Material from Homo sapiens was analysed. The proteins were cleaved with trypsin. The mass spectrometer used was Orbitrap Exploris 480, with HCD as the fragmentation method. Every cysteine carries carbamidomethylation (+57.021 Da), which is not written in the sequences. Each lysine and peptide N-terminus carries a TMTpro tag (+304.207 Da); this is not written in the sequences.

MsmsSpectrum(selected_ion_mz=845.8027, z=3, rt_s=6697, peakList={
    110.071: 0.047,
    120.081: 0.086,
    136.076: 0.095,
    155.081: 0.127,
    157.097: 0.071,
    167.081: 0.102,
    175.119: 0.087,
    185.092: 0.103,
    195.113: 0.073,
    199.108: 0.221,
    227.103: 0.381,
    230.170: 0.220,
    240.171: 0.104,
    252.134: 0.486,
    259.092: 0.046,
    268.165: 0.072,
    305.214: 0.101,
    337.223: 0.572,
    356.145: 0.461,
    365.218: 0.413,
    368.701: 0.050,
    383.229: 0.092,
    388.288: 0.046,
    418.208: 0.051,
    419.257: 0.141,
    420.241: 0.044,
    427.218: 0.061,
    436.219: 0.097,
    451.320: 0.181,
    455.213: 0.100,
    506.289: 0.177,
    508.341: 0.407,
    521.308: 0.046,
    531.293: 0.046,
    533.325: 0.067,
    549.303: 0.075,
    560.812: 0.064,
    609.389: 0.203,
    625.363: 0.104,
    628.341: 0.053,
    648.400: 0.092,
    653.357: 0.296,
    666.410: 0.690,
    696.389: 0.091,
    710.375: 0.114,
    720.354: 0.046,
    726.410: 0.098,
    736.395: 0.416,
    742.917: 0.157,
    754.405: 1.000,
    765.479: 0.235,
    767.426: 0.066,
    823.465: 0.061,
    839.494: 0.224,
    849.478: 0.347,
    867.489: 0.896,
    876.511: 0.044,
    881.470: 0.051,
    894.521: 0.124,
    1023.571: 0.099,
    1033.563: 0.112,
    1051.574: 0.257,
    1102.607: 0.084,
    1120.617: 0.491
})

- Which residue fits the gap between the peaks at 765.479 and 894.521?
  It works out to 129.042, which fits glutamate (E) (residue mass 129.043).

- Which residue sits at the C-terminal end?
  Lysine, symbol K.

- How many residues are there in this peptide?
  19 residues long.

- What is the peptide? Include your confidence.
  1. NSFTIPSPPGIPEEVGTGK (near certain, 99%)

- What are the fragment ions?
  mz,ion
120.08,immonium F
155.08,internal PG
157.10,internal VG
167.08,internal PS-18
185.09,internal PS
195.11,internal PP
199.11,internal PE-28
227.10,internal PE
252.13,internal PPG
259.09,internal EE
268.17,internal PGI
305.21,tag ion
356.15,internal PEE
365.22,internal PPGI
419.26,b1
436.22,internal PSPPG
451.32,y1
455.21,internal PEEV
506.29,b2
508.34,y2
549.30,internal PSPPGI
560.81,y8^2
609.39,y3
625.36,a3
648.40,y4-18
653.36,b3
666.41,y4
726.41,a4
736.40,b4-18
742.92,y12^2
754.41,b4
765.48,y5
839.49,a5
849.48,b5-18
867.49,b5
876.51,y6-18
894.52,y6
1023.57,y7
1033.56,b7-18
1051.57,b7
1102.61,y8-18
1120.62,y8
Looks chimeric with: DLYANNVLSGGTTMYPGIADR [z=3] - y1 175.12, b2 533.33, y6 628.34, b3 696.39, b4 767.43, b5 881.47